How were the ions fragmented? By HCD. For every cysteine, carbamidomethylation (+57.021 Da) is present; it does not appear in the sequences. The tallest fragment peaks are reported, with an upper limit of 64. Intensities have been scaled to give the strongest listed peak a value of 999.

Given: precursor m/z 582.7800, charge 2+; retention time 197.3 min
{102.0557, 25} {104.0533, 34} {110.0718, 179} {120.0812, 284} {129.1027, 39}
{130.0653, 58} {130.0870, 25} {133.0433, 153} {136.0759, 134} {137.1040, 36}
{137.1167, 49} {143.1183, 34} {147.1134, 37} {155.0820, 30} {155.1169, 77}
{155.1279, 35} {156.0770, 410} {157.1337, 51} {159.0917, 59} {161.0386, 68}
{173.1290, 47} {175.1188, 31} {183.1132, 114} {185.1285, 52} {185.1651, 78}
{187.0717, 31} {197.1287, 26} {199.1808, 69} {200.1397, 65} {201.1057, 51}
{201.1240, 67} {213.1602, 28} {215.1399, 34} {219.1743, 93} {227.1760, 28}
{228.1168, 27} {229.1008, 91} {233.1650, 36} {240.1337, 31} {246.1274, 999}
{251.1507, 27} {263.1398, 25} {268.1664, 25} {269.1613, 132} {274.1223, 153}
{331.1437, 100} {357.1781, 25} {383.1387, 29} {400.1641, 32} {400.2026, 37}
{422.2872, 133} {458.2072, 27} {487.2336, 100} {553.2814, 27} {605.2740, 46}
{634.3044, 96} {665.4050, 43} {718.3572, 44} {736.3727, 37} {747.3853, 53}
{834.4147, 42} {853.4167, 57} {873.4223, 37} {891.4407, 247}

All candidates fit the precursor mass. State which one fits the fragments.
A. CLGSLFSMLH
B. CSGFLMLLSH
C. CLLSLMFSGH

A (CLGSLFSMLH).

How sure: high, 99%
Interpreted peaks: M immonium = 104.0533 | H immonium = 110.0718 | F immonium = 120.0812 | a1 = 133.0433 | y1 = 156.0770 | int. SL-CO = 173.1290 | int. SL-H2O = 183.1132 | int. SL = 201.1240 | a2 = 246.1274 | y2-H2O = 251.1507 | y2 = 269.1613 | b2 = 274.1223 | b3 = 331.1437 | b4-H2O = 400.1641 | y3 = 400.2026 | y4 = 487.2336 | y5 = 634.3044 | y6 = 747.3853 | y7 = 834.4147 | y8-H2O = 873.4223 | y8 = 891.4407